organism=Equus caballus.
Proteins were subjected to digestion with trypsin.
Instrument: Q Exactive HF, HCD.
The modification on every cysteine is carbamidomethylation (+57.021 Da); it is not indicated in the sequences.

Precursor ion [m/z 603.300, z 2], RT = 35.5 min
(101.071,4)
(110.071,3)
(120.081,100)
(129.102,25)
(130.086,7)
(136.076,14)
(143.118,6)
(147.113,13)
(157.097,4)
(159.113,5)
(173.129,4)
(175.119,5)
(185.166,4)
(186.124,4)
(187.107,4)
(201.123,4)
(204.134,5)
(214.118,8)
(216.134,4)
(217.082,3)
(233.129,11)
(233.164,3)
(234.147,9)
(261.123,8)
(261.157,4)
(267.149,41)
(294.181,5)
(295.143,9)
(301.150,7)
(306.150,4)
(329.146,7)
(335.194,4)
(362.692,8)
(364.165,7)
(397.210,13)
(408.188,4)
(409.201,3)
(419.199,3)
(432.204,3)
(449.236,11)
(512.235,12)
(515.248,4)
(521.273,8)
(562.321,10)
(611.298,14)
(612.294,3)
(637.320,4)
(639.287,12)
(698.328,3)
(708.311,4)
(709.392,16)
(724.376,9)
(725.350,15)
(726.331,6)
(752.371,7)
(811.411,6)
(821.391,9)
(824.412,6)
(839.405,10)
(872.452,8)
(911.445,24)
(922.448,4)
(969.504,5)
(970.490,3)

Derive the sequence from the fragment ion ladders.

The precursor, m/z 603.300 with charge state 2+, has neutral mass 1204.585 Da.

y ions in order from the C-terminus, measured from water plus a proton (19.018):
y1 147.113: +128.095 = K
y2 234.147: +87.034 = S
y3 397.210: +163.063 = Y
y4 512.235: +115.025 = D
y5 611.298: +99.063 = V
y6 725.350: +114.052 = N
y7 824.412: +99.062 = V
y8 911.445: +87.033 = S
Spacing between the final y ion and MH+: 294.15 = a gap consistent with F + F

Result: (294.15 Da)SVNVDYSK, incomplete where a mass is shown.

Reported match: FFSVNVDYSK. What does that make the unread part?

Gap 294.15 -> FF (294.137)
The whole peptide comes to 1204.576 Da, against 1204.585 measured.

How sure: 0.90
Marked peaks: immonium F at 120.08 | y1-H2O at 129.10 | y1-NH3 at 130.09 | immonium Y at 136.08 | y1 at 147.11 | int(SV-CO) at 159.11 | int(VN-CO) at 186.12 | int(SV) at 187.11 | int(VN) at 214.12 | y2-H2O at 216.13 | y2 at 234.15 | a2 at 267.15 | b2 at 295.14 | int(SVN) at 301.15 | y5++ at 306.15 | int(NVD) at 329.15 | b3-H2O at 364.17 | y3 at 397.21 | y4 at 512.24 | y5 at 611.30 | y6-NH3 at 708.31 | y6 at 725.35 | y7 at 824.41 | y8 at 911.45